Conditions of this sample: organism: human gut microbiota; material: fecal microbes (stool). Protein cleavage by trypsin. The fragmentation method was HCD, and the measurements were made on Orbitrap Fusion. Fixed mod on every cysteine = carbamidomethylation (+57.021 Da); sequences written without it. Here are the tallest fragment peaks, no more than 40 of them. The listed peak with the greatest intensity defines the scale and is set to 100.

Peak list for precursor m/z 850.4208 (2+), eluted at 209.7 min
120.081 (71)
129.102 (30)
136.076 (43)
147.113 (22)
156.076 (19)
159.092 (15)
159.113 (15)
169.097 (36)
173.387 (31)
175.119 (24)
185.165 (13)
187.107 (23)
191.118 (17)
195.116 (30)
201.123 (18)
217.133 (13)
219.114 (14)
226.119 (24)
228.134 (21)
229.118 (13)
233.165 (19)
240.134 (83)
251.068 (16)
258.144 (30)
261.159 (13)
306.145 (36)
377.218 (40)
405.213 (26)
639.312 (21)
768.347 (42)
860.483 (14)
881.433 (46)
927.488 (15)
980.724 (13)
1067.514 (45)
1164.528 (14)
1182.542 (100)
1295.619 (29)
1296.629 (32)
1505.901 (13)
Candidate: VSAFIDWIEETIAS[Dehydrated]H - 40% / VSAFIDWIEE[Dehydrated]TIASH - 30% / VSAFIDWIEET[Dehydrated]IASH - 15% / something unlisted - 15%
Too few site-determining ions to place the modification firmly.
Peak annotations (best match):
- 120.081: immonium F
- 156.076: y(1)
- 159.092: immonium W
- 159.113: a(2)
- 169.097: b(2)-H2O
- 187.107: b(2)
- 191.118: int AF-CO
- 201.123: int ID-CO
- 219.114: int AF
- 229.118: int ID
- 233.165: int FI-CO
- 240.134: b(3)-H2O
- 258.144: b(3)
- 261.159: int FI
- 306.145: int SAF
- 377.218: a(4)
- 405.213: b(4)
- 639.312: y(6)
- 768.347: y(7)
- 881.433: y(8)
- 1067.514: y(9)
- 1164.528: y(10)-H2O
- 1182.542: y(10)
- 1295.619: y(11)
- 1296.629: y(11) 13C